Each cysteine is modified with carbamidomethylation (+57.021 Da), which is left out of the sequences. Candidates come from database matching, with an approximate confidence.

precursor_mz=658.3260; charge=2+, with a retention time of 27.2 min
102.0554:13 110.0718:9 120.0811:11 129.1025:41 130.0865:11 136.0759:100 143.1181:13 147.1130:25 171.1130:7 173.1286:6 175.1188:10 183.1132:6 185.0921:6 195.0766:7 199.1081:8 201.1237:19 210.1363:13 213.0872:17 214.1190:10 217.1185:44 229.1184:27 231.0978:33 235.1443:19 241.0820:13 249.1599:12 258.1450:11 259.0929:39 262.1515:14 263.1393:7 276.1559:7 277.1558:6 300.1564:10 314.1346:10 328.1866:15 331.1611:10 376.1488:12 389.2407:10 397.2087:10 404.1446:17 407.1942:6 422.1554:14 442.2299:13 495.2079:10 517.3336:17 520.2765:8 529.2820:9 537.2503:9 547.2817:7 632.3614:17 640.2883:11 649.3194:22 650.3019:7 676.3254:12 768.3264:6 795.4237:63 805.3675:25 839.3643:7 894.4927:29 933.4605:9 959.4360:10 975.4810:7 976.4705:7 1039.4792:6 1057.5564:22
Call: EEYVYDKLEK
Assignment confidence: near certain, 99%
Competing matches: none
Modifications: none; Molecular formula: C60H90N12O21; Backbone bonds with an ion: 8 of 9; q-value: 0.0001; Source protein: Endophilin-B1-like isoform X1 (LOC116304926, A0A6P8IU63); Location: 88-97; Observed mass: 1314.637 Da; Termini: one end was not made by the enzyme; Stretches of unproven order: none
Explained peaks:
136.0759  imm. Y
795.4237  y6
129.1025  y1-18
259.0929  b2
231.0978  a2
894.4927  y7
147.1130  y1
1057.5564  y8
649.3194  precursor-18^2
235.1443  int(YV-28)
517.3336  y4
632.3614  y5
404.1446  b3-18
422.1554  b3
241.0820  b2-18
102.0554  a1
258.1450  y2-18
130.0865  y1-17
389.2407  y3
529.2820  y8^2
520.2765  y8-18^2
263.1393  int(YV)
276.1559  y2
407.1942  int(YDK)

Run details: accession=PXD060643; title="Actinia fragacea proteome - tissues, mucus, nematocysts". Sample from Actinia fragacea. Conditions of this sample: extract: SDT buffer protein extract, trypsin digest. Cleaved with trypsin. MS2 spectra: HCD, acquired on Q Exactive HF.